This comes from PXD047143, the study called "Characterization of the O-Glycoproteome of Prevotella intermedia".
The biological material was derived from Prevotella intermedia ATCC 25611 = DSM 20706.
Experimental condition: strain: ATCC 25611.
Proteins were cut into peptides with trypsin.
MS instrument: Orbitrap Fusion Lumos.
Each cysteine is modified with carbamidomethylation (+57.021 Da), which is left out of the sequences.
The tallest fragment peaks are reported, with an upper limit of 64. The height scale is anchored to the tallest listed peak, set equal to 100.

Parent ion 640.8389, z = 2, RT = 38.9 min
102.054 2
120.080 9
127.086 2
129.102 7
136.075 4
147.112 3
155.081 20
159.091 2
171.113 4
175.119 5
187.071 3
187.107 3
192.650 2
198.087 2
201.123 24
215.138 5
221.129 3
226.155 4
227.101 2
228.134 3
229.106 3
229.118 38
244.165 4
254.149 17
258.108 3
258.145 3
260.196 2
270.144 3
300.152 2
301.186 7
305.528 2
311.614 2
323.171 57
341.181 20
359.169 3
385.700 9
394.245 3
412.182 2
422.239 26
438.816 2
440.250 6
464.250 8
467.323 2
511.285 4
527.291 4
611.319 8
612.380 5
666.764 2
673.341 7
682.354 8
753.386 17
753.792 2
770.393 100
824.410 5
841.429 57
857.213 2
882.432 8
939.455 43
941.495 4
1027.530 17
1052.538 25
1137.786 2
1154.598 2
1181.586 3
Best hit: (+26)-AGVSVAPPTNWR
Posterior probability: 0.85
Precursor error: -3.2 ppm
Bonds covered: 7 of 11
Observed mass: 1279.663 Da
Residues whose order the peaks leave open: A1-G2, P8-W11
Peak assignments:
mz,ion
770.393,y6
323.171,b4-H2O
841.429,y7
422.239,b5-H2O
341.181,b4
155.081,b2
1027.530,y9
254.149,b3
385.700,y6++
673.341,y5
440.250,b5
824.410,y7-NH3
175.119,y1
171.113,internal VA
226.155,a3
511.285,b6
187.107,internal VS
258.145,internal SVA
127.086,a2
159.091,immonium W